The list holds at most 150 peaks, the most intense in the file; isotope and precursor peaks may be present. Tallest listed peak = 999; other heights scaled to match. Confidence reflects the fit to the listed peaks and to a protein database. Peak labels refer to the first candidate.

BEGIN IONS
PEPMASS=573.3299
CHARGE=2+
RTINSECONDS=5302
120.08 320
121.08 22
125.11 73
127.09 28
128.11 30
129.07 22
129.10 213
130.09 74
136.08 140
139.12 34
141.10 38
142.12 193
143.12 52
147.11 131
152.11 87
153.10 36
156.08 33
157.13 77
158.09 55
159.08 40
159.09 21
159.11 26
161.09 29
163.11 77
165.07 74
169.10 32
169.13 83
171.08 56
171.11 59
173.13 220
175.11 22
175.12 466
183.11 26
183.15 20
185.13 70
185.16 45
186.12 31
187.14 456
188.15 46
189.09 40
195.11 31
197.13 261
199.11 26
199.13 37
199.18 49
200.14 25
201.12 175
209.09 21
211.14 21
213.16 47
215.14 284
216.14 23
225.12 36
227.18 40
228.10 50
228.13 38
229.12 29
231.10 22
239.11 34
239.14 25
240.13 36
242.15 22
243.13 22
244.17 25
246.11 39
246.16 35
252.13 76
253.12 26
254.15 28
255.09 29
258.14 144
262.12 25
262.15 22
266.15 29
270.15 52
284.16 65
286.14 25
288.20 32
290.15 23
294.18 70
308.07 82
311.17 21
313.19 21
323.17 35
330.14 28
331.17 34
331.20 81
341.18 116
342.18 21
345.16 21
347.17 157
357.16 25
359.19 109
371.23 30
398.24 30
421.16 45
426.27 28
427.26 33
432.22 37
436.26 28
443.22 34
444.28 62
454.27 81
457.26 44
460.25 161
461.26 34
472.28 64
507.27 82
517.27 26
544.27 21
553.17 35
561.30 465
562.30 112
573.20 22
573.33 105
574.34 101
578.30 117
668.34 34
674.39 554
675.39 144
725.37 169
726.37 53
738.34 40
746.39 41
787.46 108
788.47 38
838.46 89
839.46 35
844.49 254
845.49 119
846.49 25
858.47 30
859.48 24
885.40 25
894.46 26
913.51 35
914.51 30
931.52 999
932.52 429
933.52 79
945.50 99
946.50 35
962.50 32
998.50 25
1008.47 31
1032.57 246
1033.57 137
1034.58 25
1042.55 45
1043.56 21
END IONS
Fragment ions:
175.12: y1
290.15: y2
347.17: y3
460.25: y4
561.30: y5
674.39: y6
787.46: y7
844.49: y8
931.52: y9
1032.57: y10
215.14: b2
359.19: b4
472.28: b5
158.09: y1-17
330.14: y3-17
443.22: y4-17
544.27: y5-17
913.51: y9-18
457.26: y9-18^2
197.13: b2-18
284.16: b3-18
341.18: b4-18
454.27: b5-18
187.14: a2
331.20: a4
444.28: a5
573.33: parent^2
143.12: internal GL-28
161.09: internal TS-28
171.08: internal TS-18
171.11: internal GL
189.09: internal TS
199.18: internal LL-28
227.18: internal LL
228.10: internal TSG-18
240.13: internal SGL-18
246.11: internal TSG
258.14: internal SGL
286.14: internal IGD
371.23: internal SGLL
188.15: a2+i
216.14: b2+i
342.18: b4-18+i
461.26: y4+i
562.30: y5+i
675.39: y6+i
788.47: y7+i
845.49: y8+i
846.49: y8+2i
914.51: y9-18+i
932.52: y9+i
933.52: y9+2i
1033.57: y10+i
1034.58: y10+2i
Peptide call: LTSGLLTIGDR
Confidence: 99%
Modified residues: none
Molecular formula: C49H88N14O17
Monoisotopic mass: 1144.6452 Da
Intensity explained: 59%
Protein match: ATP-citrate synthase (ACLY, P53396)
Residues: 924-934
Precursor neutral mass: 1144.645 Da
Residues the ladder does not order: none

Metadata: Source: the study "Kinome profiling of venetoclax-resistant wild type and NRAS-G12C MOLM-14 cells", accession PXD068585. Source organism: Homo sapiens. Conditions of this sample: strain: MOLM-14; material: cells; genotype: NRAS G12C; extract: multiplexed kinase inhibitor bead enrichment. Digestion: trypsin. Acquired on Q Exactive HF with HCD.